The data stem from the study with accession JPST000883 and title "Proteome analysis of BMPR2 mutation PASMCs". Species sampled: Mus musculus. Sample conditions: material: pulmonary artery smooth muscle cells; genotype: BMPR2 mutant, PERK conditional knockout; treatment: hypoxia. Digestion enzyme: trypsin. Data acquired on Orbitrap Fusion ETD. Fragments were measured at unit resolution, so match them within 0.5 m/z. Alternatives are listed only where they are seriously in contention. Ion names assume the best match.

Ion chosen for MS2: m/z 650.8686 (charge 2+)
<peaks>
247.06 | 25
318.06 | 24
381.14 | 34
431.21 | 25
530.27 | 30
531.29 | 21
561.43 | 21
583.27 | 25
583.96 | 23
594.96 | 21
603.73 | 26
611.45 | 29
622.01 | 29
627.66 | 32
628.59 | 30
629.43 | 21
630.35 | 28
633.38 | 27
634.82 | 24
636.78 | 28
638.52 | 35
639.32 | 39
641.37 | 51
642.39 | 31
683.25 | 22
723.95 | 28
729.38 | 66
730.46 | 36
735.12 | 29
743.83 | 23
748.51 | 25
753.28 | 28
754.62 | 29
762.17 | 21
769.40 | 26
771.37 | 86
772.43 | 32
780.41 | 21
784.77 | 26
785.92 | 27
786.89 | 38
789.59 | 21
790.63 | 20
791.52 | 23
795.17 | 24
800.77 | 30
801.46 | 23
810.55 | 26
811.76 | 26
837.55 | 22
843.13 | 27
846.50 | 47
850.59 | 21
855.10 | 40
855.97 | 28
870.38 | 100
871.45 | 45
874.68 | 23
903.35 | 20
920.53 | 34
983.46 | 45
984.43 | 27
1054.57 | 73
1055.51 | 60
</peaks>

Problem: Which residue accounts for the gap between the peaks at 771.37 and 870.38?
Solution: The spacing of 99.01 matches valine (V), whose residue mass is 99.07.

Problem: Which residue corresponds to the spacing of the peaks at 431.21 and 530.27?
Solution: The gap equals 99.06 and corresponds to valine (V), which has a residue mass of 99.07.

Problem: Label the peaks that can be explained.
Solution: 381.14 [y_3], 771.37 [y_6], 870.38 [y_7], 983.46 [y_8], 1054.57 [y_9], 247.06 [b_2], 318.06 [b_3], 431.21 [b_4], 530.27 [b_5], 920.53 [b_8], 903.35 [b_8-17], 772.43 [y_6+i], 871.45 [y_7+i], 984.43 [y_8+i], 1055.51 [y_9+i]

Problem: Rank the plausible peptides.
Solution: VFALVNYISFK (99%)

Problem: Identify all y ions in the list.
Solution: y3, y6, y7, y8 and y9.

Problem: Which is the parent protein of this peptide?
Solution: Alpha-1-antiproteinase (SERPINA1, P34955, Bos taurus), residues 203 to 213.

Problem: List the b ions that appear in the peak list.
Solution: b2, b3, b4, b5 and b8.

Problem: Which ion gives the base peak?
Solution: Peak at m/z 870.38, assigned y_7: the last 7 residues (VNYISFK), charge 1+.